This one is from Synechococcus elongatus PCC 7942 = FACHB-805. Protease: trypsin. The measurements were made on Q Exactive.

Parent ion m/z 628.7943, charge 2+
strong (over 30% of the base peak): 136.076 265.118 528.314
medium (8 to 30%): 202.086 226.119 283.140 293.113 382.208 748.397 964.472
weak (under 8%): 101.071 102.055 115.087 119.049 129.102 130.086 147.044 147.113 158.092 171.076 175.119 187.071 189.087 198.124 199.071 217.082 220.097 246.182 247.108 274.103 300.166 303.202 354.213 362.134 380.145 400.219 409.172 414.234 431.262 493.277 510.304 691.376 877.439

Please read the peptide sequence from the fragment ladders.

For precursor m/z 628.7943 and charge 2+: neutral mass 1255.574 Da.

y ions: C-terminus first, starting mass water plus a proton (19.018):
y1 147.113: +128.095 = K
y2 246.182: +99.069 = V
y3 303.202: +57.020 = G
y4 431.262: +128.060 = Q
y5 528.314: +97.052 = P
y6 691.376: +163.062 = Y
y7 748.397: +57.021 = G
y8 877.439: +129.042 = E
y9 964.472: +87.033 = S
From the final y ion to the full peptide (MH+): 292.11 = maybe E + Y; order not shown

b ladder, read from the N-terminal end, beginning with a proton (1.007):
b2 293.113: +292.106 = maybe E + Y; order not shown
b3 380.145: +87.032 = S

Reading, N- to C-terminus: <292.106>SEGYPQGVK (unresolved stretches are given as masses).

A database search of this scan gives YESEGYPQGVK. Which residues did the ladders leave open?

292.106 = YE (calculated 292.106)
The whole peptide comes to 1255.572 Da, against 1255.574 measured.

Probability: 99%
Matched peaks:
  147.113 y1
  246.182 y2
  303.202 y3
  431.262 y4
  528.314 y5
  691.376 y6
  748.397 y7
  877.439 y8
  964.472 y9
  293.113 b2
  380.145 b3
  129.102 y1-H2O
  130.086 y1-NH3
  414.234 y4-NH3
  362.134 b3-H2O
  265.118 a2
  187.071 internal EG
  189.087 internal ES-CO
  198.124 internal PQ-CO
  199.071 internal ES-H2O
  217.082 internal ES
  226.119 internal PQ
  274.103 internal SEG
  283.140 internal PQG
  382.208 internal PQGV
  101.071 immonium Q
  102.055 immonium E
  136.076 immonium Y